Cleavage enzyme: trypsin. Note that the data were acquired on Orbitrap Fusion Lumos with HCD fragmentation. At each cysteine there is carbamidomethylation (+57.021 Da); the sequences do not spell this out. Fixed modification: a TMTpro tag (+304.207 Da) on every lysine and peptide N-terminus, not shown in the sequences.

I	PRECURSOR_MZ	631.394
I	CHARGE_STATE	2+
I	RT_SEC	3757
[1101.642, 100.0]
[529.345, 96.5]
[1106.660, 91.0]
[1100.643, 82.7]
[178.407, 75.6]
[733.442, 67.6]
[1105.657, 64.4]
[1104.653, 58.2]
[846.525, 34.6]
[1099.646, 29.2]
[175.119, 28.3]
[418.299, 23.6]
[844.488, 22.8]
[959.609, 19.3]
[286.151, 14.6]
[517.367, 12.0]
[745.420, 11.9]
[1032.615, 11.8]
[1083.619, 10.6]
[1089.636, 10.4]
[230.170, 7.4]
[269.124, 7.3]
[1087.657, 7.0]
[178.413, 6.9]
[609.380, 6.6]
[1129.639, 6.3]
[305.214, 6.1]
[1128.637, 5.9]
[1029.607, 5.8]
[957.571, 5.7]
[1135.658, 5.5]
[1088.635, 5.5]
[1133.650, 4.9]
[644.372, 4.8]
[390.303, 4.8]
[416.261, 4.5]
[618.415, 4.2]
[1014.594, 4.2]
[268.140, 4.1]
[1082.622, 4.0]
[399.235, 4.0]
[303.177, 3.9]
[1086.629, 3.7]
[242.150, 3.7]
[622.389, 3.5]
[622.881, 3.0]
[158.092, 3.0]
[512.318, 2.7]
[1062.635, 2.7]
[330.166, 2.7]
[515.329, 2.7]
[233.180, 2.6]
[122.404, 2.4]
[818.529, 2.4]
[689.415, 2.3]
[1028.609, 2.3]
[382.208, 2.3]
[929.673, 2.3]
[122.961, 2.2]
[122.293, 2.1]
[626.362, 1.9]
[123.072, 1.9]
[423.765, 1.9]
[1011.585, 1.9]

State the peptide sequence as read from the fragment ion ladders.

Precursor m/z = 631.394, charge = 2+, neutral mass = 1260.773 Da.

y series (read from the C-terminus; start 19.018, water plus a proton):
y1 175.119: +156.101 = R
y2 303.177: +128.058 = Q
y3 416.261: +113.084 = L/I
y4 529.345: +113.084 = L/I
y5 644.372: +115.027 = D
y6 745.420: +101.048 = T
y7 844.488: +99.068 = V
Last y -> MH+ (whole peptide): 417.29 = L/I with the terminal +304.21

Take a proton (1.007) as the start and read the b series from the N-terminus:
b1 418.299: +417.292 = L/I with the terminal +304.21
b2 517.367: +99.068 = V
b3 618.415: +101.048 = T
b4 733.442: +115.027 = D
b5 846.525: +113.083 = L/I
b6 959.609: +113.084 = L/I
b7 1087.657: +128.048 = Q
Spacing between the final b ion and MH+ minus water: 156.11 = R

The peptide that matches is LVTDLLQR, with a calculated mass of 1260.773 Da. Note that the steps do not separate L from I.

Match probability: 99%
Labelled peaks:
mz,ion
529.345,y4
733.442,b4
846.525,b5
175.119,y1
418.299,b1
844.488,y7
959.609,b6
286.151,y2-NH3
517.367,b2
745.420,y6
1087.657,b7
305.214,cleaved tag
644.372,y5
390.303,a1
416.261,y3
618.415,b3
399.235,y3-NH3
303.177,y2
622.389,precursor-H2O++
622.881,precursor-NH3++
158.092,y1-NH3
512.318,y4-NH3
330.166,internal-TDL
818.529,a5
626.362,y5-H2O